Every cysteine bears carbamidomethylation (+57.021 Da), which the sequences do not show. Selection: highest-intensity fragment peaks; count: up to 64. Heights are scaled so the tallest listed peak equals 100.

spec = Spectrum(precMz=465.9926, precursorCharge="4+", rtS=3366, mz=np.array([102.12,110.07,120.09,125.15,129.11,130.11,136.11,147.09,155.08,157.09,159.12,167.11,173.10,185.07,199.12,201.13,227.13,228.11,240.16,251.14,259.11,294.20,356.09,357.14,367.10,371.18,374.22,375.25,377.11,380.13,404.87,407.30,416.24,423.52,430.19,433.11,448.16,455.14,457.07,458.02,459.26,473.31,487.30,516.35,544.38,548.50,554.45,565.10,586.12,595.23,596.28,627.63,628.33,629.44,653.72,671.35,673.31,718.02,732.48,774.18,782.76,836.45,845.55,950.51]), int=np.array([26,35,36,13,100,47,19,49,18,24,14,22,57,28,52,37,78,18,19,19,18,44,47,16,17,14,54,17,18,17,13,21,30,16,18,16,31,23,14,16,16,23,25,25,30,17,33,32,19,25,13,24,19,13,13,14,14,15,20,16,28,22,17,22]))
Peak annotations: 147.09 (y1 +K); 294.20 (y2 +F); 407.30 (y3 +L); 544.38 (y4 +H); 673.31 (y5 +E); 836.45 (y6 +Y); 950.51 (y7 +N); 653.72 (y10²⁺ +VQK); 718.02 (y11²⁺ +E); 782.76 (y12²⁺ +E); 554.45 (y13³⁺ +P); 201.13 (b2 +LS); 129.11 (y1-H2O); 173.10 (a2); 110.07 (immonium H); 120.09 (immonium F); 136.11 (immonium Y)
Proposed sequence: LSPEEVQKNYEHLFK (99%)
Modified residues: none | Mass error: -0.3 ppm | Matched intensity: 35% | Order not shown by the fragments: L1-S2, V6-K8

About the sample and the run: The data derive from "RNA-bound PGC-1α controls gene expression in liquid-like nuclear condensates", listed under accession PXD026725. The sample under study is from Mus musculus. Digestion was done with trypsin. Fragments were measured at unit resolution, so match them within 0.5 m/z.